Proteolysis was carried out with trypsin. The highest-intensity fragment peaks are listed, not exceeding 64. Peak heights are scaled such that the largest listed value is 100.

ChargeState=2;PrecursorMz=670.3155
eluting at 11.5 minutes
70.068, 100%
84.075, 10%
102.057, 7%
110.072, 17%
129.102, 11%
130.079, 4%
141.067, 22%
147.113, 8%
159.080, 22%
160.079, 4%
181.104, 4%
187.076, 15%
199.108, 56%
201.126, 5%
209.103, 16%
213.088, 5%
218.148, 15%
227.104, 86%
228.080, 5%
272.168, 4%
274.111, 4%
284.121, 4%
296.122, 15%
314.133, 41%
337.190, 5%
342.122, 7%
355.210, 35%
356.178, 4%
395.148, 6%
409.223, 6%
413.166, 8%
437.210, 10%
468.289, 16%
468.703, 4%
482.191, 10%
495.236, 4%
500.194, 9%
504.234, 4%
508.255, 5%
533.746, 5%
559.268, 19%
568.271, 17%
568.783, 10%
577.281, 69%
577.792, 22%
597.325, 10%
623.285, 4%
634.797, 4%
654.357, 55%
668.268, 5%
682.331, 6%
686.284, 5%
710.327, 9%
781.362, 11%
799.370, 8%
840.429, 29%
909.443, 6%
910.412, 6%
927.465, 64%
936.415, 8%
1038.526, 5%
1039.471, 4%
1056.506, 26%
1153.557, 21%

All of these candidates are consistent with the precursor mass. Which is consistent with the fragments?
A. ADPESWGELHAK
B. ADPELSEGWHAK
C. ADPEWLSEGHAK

The answer is ADPESWGELHAK, option A. Matching b and y ions: 17 for A, 12 for B and 12 for C.

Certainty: high
Peak identities: 147.113 is y1+; 218.148 is y2+; 355.210 is y3+; 468.289 is y4+; 597.325 is y5+; 654.357 is y6+; 840.429 is y7+; 927.465 is y8+; 1056.506 is y9+; 1153.557 is y10+; 577.281 is y10++; 634.797 is y11++; 187.076 is b2+; 284.121 is b3+; 413.166 is b4+; 500.194 is b5+; 686.284 is b6+; 129.102 is y1-H2O+; 201.126 is y2-NH3+; 909.443 is y8-H2O+; 1039.471 is y9-NH3+; 568.271 is y10-H2O++; 568.783 is y10-NH3++; 395.148 is b4-H2O+; 482.191 is b5-H2O+; 668.268 is b6-H2O+; 159.080 is a2+; 181.104 is int(HA-CO); 199.108 is int(PE-CO); 209.103 is int(HA); 213.088 is int(DP); 227.104 is int(PE); 296.122 is int(PES-H2O); 314.133 is int(PES); 342.122 is int(DPE); 437.210 is int(GELH); 102.057 is imm. E; 110.072 is imm. H; 577.792 is y10++ 13C